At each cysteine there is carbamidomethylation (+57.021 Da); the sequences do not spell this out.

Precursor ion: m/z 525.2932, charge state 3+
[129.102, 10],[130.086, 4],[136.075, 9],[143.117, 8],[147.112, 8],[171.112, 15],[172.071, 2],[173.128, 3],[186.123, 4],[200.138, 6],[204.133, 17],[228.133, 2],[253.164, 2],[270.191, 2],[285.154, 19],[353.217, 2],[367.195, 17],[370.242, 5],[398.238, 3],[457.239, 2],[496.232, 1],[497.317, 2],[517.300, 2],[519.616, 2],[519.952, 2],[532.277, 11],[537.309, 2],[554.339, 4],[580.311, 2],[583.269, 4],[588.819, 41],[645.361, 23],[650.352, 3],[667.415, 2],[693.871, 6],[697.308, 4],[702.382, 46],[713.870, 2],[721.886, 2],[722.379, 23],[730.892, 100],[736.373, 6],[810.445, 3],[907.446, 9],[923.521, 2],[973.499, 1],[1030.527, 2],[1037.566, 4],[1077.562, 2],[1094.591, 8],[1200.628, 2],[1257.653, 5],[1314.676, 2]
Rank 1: LGNLLRPLNSEYGK
Certainty: 99%
Other contenders: -
PTMs: none; Intensity explained: 88%; Cleavages seen: 12 of 13; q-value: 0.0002; Neutral mass: 1572.858 Da; Order not shown by the fragments: P7-L8
Peak assignments:
730.89,y13²⁺
702.38,y12²⁺
588.82,y10²⁺
722.38,y13-NH3²⁺
645.36,y11²⁺
285.15,b3
204.13,y2
367.20,y3
171.11,b2
532.28,y9²⁺
129.10,y1-H2O
136.08,immonium Y
907.45,y8
147.11,y1
143.12,a2
693.87,y12-NH3²⁺
200.14,internal NL-CO
370.24,a4
186.12,y2-H2O
583.27,y5
697.31,y6
130.09,y1-NH3
398.24,b4
172.07,internal GN
228.13,internal NL
721.89,y13-H2O²⁺
270.19,internal LR
519.95,p-NH3³⁺ 13C
519.62,p-NH3³⁺
497.32,internal NLLR
667.42,b6
580.31,y10-NH3²⁺
496.23,y4

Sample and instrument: Digestion: trypsin. Spectra were acquired by HCD fragmentation; the instrument was Q Exactive.